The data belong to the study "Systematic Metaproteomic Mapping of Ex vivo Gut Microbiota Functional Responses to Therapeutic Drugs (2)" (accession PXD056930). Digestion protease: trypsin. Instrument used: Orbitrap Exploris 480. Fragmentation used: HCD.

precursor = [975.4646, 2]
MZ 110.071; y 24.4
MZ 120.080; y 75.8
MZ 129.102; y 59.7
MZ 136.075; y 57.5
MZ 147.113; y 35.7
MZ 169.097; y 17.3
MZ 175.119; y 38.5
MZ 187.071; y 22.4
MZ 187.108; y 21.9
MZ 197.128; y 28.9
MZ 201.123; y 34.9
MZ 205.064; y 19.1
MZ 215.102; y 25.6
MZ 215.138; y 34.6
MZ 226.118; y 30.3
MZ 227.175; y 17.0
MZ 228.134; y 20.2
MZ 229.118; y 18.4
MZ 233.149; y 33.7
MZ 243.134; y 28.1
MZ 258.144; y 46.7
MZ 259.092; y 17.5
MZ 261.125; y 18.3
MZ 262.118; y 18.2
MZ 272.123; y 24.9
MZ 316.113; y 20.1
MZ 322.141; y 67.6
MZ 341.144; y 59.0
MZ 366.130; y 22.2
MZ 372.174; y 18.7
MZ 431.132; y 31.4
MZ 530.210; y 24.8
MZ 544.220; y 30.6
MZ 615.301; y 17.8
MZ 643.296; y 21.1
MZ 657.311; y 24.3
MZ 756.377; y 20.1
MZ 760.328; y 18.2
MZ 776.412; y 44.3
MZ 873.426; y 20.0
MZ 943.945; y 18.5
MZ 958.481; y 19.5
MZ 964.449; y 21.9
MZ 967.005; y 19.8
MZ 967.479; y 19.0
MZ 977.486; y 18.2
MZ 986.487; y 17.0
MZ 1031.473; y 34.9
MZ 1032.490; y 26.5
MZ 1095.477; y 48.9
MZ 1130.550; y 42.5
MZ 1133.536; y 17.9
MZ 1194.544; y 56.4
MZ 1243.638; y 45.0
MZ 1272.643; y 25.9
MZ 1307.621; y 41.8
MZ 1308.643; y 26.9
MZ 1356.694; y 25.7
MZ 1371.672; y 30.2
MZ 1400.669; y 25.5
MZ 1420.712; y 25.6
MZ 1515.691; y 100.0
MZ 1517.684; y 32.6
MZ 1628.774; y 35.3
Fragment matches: 322.141 [y3], 964.449 [y8], 1095.477 [y9], 1194.544 [y10], 1307.621 [y11], 1420.712 [y12], 215.102 [b2], 272.123 [b3], 530.210 [b5], 643.296 [b6], 756.377 [b7], 986.487 [b9], 1400.669 [b12], 1515.691 [b13], 1628.774 [b14], 258.144 [y3-CH4SO], 1031.473 [y9-CH4SO], 1130.550 [y10-CH4SO], 1243.638 [y11-CH4SO], 187.108 [a2], 615.301 [a6], 316.113 [internal-GEE], 372.174 [internal-EEL]
Leading candidate: VDGEELLVMREEDIM[Oxidation]GV 99%
Precursor error: +1.3 ppm | Explained intensity: 40% | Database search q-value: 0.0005 | Peptide ends: one end was not made by the enzyme | Residues whose order the peaks leave open: V1-D2, R10-E12, M15-V17